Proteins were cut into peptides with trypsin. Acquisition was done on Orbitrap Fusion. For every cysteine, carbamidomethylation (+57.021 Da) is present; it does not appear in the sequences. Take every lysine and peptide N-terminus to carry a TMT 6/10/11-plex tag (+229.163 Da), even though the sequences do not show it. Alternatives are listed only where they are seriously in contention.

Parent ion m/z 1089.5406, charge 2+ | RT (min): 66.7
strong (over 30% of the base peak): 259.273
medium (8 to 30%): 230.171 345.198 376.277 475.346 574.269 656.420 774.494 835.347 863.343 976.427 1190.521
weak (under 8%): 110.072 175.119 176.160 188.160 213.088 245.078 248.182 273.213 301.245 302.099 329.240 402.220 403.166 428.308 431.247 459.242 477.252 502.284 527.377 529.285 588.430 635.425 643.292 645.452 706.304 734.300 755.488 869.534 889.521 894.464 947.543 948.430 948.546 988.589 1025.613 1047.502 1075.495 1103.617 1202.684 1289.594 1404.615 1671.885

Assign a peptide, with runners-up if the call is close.
  DGGDCELVDVDEGIVK: 0.90

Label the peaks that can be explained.
230.171: whole tag; 574.269: b4; 863.343: b6; 376.277: y1; 1190.521: b9; 976.427: b7; 475.346: y2; 835.347: a6; 774.494: y5; 345.198: b1; 645.452: y4; 948.430: a7; 1075.495: b8; 988.589: y7; 734.300: b5; 889.521: y6; 1404.615: b11; 1103.617: y8; 706.304: a5; 459.242: b3; 1202.684: y9; 403.166: int CEL; 1047.502: a8; 402.220: b2; 245.078: int DE; 1289.594: b10; 302.099: int DEG; 588.430: y3; 431.247: a3

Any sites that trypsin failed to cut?
The peptide contains none.

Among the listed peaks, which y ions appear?
y1, y2, y3, y4, y5, y6, y7, y8 and y9.